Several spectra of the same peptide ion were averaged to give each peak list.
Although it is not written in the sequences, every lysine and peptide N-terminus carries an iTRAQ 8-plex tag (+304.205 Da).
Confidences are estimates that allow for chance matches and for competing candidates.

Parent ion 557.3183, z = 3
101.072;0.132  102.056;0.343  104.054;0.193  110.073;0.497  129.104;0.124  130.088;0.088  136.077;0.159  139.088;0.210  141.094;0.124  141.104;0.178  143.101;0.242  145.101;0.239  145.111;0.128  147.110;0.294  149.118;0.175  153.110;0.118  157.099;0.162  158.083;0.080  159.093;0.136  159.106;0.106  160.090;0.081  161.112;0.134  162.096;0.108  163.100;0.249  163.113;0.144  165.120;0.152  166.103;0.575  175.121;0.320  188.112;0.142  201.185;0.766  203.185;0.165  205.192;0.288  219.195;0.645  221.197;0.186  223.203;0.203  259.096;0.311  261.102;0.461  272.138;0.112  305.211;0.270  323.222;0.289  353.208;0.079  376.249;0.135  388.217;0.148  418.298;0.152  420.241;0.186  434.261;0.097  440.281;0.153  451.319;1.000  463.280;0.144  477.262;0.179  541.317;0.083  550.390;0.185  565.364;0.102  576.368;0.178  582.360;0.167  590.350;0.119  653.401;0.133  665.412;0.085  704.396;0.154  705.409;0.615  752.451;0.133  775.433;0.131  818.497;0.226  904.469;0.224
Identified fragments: 451.319 = y1, 582.360 = y2, 653.401 = y3, 420.241 = b1, 477.262 = b2, 590.350 = b3, 704.396 = b4, 775.433 = b5, 904.469 = b6, 102.056 = Imm-E, 104.054 = Imm-M, 305.211 = cleaved tag
Likeliest peptide: N(deam)GINAELAMK 99%
Modified residues: deamidation on N1
Molecular formula: C58[13C]14H124N18[15N]2O22S
Matched intensity: 22%
Cleavages seen: 9 of 9
Source protein: DNA polymerase III subunit alpha (dnaE, P10443)
Organism: Escherichia coli

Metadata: The sample was prepared from Escherichia coli. MS/MS fragmentation: HCD.